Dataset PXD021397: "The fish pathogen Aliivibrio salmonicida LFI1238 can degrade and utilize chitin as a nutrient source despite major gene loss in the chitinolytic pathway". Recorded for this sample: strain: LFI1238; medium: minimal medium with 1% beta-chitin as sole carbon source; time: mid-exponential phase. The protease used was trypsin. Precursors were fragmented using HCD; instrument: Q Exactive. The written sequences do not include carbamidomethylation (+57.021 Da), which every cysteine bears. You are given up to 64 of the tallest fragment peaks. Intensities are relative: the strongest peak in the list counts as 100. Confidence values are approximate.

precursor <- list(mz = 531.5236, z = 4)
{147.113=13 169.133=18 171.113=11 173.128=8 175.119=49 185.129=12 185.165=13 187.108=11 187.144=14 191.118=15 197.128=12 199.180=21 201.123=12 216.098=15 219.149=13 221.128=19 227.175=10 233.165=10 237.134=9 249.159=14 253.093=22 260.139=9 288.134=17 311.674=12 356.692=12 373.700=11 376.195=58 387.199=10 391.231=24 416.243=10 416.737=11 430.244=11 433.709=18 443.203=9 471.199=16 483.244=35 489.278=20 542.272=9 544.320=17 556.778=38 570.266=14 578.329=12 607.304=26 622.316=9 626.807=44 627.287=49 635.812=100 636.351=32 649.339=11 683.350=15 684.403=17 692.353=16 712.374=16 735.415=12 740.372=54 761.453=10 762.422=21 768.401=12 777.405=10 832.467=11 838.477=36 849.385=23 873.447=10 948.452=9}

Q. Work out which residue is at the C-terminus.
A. R (arginine).

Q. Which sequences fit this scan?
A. AFDHVGIIGTFVDEQYRR, probability 0.99

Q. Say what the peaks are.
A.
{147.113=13[?] 169.133=18[?] 171.113=11[internal GI] 173.128=8[?] 175.119=49[y1] 185.129=12[?] 185.165=13[?] 187.108=11[?] 187.144=14[?] 191.118=15[a2] 197.128=12[?] 199.180=21[internal II-CO] 201.123=12[?] 216.098=15[?] 219.149=13[?] 221.128=19[?] 227.175=10[internal II] 233.165=10[?] 237.134=9[internal HV] 249.159=14[?] 253.093=22[internal DH] 260.139=9[?] 288.134=17[?] 311.674=12[y4^2] 356.692=12[?] 373.700=11[?] 376.195=58[y5^2] 387.199=10[?] 391.231=24[?] 416.243=10[?] 416.737=11[?] 430.244=11[?] 433.709=18[y6^2] 443.203=9[a4] 471.199=16[b4] 483.244=35[y7^2] 489.278=20[?] 542.272=9[a5] 544.320=17[?] 556.778=38[y8^2] 570.266=14[b5] 578.329=12[?] 607.304=26[y9^2] 622.316=9[?] 626.807=44[y10-H2O^2] 627.287=49[b6] 635.812=100[y10^2] 636.351=32[?] 649.339=11[?] 683.350=15[y11-H2O^2] 684.403=17[?] 692.353=16[y11^2] 712.374=16[a7] 735.415=12[?] 740.372=54[b7] 761.453=10[?] 762.422=21[?] 768.401=12[y13-H2O^2] 777.405=10[y13^2] 832.467=11[?] 838.477=36[?] 849.385=23[y6-NH3] 873.447=10[?] 948.452=9[y7-NH3]}
Looks chimeric with: GGQVHLGLPVFNTVR (3+), giving y4 489.278, b7 649.339, y6 735.415, b8 762.422, y7 832.467